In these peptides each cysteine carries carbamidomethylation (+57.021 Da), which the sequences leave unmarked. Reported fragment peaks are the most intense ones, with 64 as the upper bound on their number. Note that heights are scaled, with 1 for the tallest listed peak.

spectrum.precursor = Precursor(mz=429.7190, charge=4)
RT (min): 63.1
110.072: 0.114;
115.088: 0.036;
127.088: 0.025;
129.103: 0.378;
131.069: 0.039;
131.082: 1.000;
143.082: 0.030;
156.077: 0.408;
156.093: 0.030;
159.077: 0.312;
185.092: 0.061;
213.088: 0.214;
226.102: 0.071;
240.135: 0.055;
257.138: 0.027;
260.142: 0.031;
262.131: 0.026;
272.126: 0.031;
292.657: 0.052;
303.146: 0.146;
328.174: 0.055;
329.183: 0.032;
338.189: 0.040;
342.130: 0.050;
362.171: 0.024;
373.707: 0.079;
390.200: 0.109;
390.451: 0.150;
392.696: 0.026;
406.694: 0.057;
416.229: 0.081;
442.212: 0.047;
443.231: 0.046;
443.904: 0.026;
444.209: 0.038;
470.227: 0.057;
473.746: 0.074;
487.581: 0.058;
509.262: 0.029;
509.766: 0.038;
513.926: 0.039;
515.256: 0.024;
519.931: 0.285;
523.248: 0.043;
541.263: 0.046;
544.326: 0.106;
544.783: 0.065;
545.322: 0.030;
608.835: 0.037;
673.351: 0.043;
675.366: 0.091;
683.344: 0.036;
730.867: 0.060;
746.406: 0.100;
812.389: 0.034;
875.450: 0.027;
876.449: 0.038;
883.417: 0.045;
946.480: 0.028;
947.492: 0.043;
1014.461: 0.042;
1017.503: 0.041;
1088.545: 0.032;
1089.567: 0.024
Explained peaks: imm H = 110.072 | AA-CO internal = 115.088 | a2 = 131.082 | AA internal = 143.082 | y1 = 156.077 | b2 = 159.077 | PD-CO internal = 185.092 | PD internal = 213.088 | MK internal = 260.142 | AAE internal = 272.126 | y2 = 303.146 | EKA internal = 329.183 | y5++ = 338.189 | PDE internal = 342.130 | y6++ = 373.707 | y14++++ = 390.200 | y14++++ M+1 = 390.451 | y3 = 416.229 | DEKA internal = 444.209 | PDEK internal = 470.227 | y8++ = 473.746 | y13+++ = 487.581 | y9++ = 509.262 | y14+++ = 519.931 | PDEKA internal = 541.263 | y4 = 544.326 | y10++ = 544.783 | y11++ = 608.835 | y12++ = 673.351 | y5 = 675.366 | y13++ = 730.867 | y6 = 746.406 | y7 = 875.450 | y8 = 946.480 | y10 = 1088.545
Best match: SAPDEKAAAEAMKIFH 0.99
Monoisotopic mass: 1714.8349 Da
Bond coverage: 14 of 15
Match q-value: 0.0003
Source protein: glutathione transferase (LOC110081254, A0A6J0U0U1)
Taxon: Pogona vitticeps
Measured neutral mass: 1714.847 Da

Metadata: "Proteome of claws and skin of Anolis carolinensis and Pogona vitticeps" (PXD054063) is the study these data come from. The study's record names Anolis carolinensis and Pogona vitticeps. Experimental condition: material: back skin. Protease used: trypsin. Fragmentation by HCD; spectra measured on Orbitrap Exploris 480.